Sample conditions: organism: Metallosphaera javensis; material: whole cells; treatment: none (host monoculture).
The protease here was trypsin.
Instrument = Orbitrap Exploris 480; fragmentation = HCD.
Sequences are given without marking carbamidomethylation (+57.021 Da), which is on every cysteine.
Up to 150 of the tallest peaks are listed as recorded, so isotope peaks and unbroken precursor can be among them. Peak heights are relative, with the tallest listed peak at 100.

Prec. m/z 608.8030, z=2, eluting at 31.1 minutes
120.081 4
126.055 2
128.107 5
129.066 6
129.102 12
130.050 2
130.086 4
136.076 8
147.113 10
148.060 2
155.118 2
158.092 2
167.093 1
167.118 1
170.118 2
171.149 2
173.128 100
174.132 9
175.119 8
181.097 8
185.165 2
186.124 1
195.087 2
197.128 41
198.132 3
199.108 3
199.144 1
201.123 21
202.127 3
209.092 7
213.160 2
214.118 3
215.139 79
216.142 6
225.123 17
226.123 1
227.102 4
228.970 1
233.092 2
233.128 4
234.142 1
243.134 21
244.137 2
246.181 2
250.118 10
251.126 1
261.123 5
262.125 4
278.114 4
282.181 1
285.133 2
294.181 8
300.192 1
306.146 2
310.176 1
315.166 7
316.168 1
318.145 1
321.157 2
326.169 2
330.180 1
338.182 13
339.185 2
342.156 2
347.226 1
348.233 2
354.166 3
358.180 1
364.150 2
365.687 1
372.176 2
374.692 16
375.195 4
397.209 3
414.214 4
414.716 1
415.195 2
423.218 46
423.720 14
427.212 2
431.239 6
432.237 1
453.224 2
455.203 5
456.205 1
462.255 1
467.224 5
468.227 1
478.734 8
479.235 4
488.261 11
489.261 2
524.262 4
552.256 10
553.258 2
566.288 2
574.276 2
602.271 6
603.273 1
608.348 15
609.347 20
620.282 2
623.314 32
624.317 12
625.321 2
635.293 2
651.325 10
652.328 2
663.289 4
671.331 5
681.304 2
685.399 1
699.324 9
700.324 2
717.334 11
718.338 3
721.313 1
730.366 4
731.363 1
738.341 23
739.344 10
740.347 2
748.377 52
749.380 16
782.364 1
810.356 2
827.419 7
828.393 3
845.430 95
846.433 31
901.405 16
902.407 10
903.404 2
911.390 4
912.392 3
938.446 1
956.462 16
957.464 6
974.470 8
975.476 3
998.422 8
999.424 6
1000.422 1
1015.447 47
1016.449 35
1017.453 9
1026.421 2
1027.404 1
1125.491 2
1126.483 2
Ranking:
- EIEPPYGHFK 0.99
Theoretical neutral mass: 1215.5924 Da
Precursor mass error: -0.8 ppm
Share of listed intensity explained: 49%
Measured neutral mass: 1215.591 Da
Order taken from the database: E1-I2
Fragment annotation: 845.430 -> y7, 215.139 -> a2, 748.377 -> y6, 423.218 -> y7^2, 846.433 -> y7 isotope, 243.134 -> b2, 225.123 -> b2-H2O, 749.380 -> y6 isotope, 956.462 -> y8-H2O, 374.692 -> y6^2, 423.720 -> y7^2 isotope, 129.102 -> y1-H2O, 488.261 -> y4, 552.256 -> internal PPYGH, 147.113 -> y1, 651.325 -> y5, 699.324 -> internal PPYGHF, 974.470 -> y8, 136.076 -> imm(Y), 478.734 -> y8-H2O^2, 294.181 -> y2, 209.092 -> internal EP-H2O, 957.464 -> y8-H2O isotope, 602.271 -> internal PYGHF, 216.142 -> a2 isotope, 431.239 -> y3, 455.203 -> internal PYGH, 261.123 -> internal PY, 227.102 -> internal EP, 233.128 -> internal PY-CO, 120.081 -> imm(F), 130.086 -> y1-NH3, 375.195 -> y6^2 isotope, 414.214 -> y3-NH3, 479.235 -> y8-H2O^2 isotope, 354.166 -> b3-H2O, 975.476 -> y8 isotope, 199.108 -> internal EP-CO, 285.133 -> internal HF, 652.328 -> y5 isotope, 700.324 -> internal PPYGHF isotope, 372.176 -> b3, 342.156 -> internal GHF, 195.087 -> internal GH, 415.195 -> internal PPYG, 326.169 -> y5^2, 553.258 -> internal PPYGH isotope, 244.137 -> b2 isotope, 489.261 -> y4 isotope, 456.205 -> internal PYGH isotope, 603.273 -> internal PYGHF isotope, 318.145 -> internal PYG, 167.093 -> internal GH-CO
Probable co-eluting peptide: TVNYDGVEYR/2 at m/z 608.29, with 175.119 -> y1, 201.123 -> b2, 315.166 -> b3, 338.182 -> y2, 467.224 -> y3, 623.314 -> y5, 738.341 -> y6, 901.405 -> y7, 1015.447 -> y8